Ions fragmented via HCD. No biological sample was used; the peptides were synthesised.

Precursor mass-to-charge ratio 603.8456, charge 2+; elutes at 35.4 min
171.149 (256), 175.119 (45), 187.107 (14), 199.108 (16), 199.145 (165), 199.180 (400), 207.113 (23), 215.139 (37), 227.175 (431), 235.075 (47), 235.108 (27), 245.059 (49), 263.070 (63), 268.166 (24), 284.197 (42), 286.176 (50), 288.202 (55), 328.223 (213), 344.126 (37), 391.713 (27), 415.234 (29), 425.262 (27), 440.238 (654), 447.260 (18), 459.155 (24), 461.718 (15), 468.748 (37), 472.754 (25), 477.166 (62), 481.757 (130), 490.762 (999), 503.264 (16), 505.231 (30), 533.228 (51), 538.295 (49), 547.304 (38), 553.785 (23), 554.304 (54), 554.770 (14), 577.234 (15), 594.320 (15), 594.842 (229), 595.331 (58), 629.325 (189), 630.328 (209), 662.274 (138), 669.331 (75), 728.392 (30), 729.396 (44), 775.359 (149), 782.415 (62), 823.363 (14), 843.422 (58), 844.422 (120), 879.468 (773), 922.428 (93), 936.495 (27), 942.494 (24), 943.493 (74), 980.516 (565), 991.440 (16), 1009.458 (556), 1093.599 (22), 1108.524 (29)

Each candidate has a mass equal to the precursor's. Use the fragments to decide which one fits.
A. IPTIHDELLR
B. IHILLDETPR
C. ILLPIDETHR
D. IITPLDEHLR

Choose D, IITPLDEHLR.

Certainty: firm, 99%
Annotated peaks: 175.119 = y1, 288.202 = y2, 425.262 = y3, 554.304 = y4, 669.331 = y5, 391.713 = y6++, 879.468 = y7, 440.238 = y7++, 980.516 = y8, 490.762 = y8++, 1093.599 = y9, 547.304 = y9++, 227.175 = b2, 328.223 = b3, 481.757 = y8-H2O++, 538.295 = y9-H2O++, 199.180 = a2, 594.842 = precursor-H2O++, 595.331 = precursor-NH3++, 199.108 = int(TP), 215.139 = int(IT)